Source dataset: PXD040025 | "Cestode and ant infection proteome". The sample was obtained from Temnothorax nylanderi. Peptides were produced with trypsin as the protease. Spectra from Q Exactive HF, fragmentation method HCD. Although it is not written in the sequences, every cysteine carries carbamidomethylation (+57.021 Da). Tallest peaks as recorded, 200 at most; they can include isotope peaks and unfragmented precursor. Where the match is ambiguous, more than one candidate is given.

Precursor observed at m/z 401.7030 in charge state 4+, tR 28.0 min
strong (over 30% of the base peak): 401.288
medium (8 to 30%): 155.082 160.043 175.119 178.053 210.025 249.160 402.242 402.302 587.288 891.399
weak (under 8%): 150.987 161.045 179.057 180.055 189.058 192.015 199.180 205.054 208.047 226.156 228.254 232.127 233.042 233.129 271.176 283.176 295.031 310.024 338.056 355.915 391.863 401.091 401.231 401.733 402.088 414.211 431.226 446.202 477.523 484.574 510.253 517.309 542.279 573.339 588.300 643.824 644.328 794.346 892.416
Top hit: GPYLGPKPSDECKR
Match probability: 99%
Close rivals: none close
Modifications: only the fixed ones
Elemental formula: C69H110N20O22S
Observed mass: 1602.783 Da
Residues whose order the peaks leave open: G1-P2, G5-P6, S9-E11, C12-K13
Interpreted peaks: y1 at 175.119, y3^2 at 232.127, y6 at 794.346, y7 at 891.399, y7^2 at 446.202, y8^2 at 510.253, y10^2 at 587.288, y10^3 at 391.863, y11^2 at 643.824, b2 at 155.082, b4 at 431.226, GPK internal at 283.176